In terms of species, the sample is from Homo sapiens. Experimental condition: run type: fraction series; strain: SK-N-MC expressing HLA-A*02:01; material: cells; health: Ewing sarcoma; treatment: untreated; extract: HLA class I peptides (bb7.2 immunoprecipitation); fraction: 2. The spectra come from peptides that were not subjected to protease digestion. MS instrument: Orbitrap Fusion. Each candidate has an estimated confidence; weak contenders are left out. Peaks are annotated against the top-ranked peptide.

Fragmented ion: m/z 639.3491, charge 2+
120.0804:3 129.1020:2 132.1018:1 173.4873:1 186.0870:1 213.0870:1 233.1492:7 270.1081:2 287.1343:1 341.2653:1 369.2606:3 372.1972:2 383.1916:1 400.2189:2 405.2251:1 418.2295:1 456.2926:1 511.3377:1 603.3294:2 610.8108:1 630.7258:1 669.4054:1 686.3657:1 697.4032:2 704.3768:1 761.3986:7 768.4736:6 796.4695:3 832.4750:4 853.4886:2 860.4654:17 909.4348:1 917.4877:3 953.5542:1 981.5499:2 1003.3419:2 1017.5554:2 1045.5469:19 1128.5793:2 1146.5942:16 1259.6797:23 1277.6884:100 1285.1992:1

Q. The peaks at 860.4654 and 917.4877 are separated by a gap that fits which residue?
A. The residue mass of glycine (G) is 57.0215, which matches the gap of 57.0223.

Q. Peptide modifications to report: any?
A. Yes. On the peptide: oxidation on M5.

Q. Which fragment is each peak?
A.
ion	m/z
y1	132.1018
y2	233.1492
int. GQT	287.1343
a3	341.2653
b3	369.2606
b7-H2O++	372.1972
y4-H2O	400.2189
y4	418.2295
b4	456.2926
b5	603.3294
b6-H2O	686.3657
b7-CH4SO	697.4032
b6	704.3768
b7	761.3986
b8-CH4SO	796.4695
a8	832.4750
b9-CH4SO	853.4886
b8	860.4654
y9	909.4348
b9	917.4877
b10-CH4SO	981.5499
a10	1017.5554
b10	1045.5469
b11-H2O	1128.5793
b11	1146.5942
parent	1277.6884

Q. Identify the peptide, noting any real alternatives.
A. RVLSM[Oxidation]TGVGQTL (high, 99%)

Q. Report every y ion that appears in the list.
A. y1, y2, y4 and y9.

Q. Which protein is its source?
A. GTP cyclohydrolase 1 feedback regulatory protein (GCHFR, P30047), residues 66 to 77.

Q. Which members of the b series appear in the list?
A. b3, b4, b5, b6, b7, b8, b9, b10 and b11.